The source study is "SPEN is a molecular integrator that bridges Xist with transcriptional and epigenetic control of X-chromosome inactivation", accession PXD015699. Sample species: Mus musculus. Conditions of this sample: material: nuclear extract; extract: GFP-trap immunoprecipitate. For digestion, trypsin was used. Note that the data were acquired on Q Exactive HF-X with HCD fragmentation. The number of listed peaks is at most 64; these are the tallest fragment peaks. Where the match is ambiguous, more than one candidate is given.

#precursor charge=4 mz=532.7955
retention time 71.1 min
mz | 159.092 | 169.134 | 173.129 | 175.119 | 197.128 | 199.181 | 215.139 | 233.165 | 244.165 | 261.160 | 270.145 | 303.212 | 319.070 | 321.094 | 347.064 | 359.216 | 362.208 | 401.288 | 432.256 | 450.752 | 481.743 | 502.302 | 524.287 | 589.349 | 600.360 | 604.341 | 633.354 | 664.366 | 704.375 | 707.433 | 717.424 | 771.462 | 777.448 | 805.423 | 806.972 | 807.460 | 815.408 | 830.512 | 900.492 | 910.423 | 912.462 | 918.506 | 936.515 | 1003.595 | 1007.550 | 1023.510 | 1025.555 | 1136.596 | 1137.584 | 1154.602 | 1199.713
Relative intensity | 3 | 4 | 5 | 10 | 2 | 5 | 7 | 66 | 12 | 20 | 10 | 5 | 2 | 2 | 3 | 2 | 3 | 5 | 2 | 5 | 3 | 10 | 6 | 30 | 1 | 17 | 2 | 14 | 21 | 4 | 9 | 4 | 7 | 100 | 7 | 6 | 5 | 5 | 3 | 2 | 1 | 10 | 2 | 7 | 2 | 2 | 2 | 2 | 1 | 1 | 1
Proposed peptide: GSLEEAEAERLLLIATEKR
Estimated probability: 90%
Modified residues: none | Molecular formula: C91H158N26O32 | Monoisotopic mass: 2127.1535 Da | Matched intensity: 12% | Backbone bonds with an ion: 7 of 18 | Organism: Mus musculus | Residues whose order the peaks leave open: G1-E5, A6-L12, A15-T16
Interpreted peaks: y5 (604.341); y1 (175.119); y6 (717.424); y14(2+) (806.972); y7 (830.512); y2 (303.212); y3 (432.256); y6(2+) (359.216)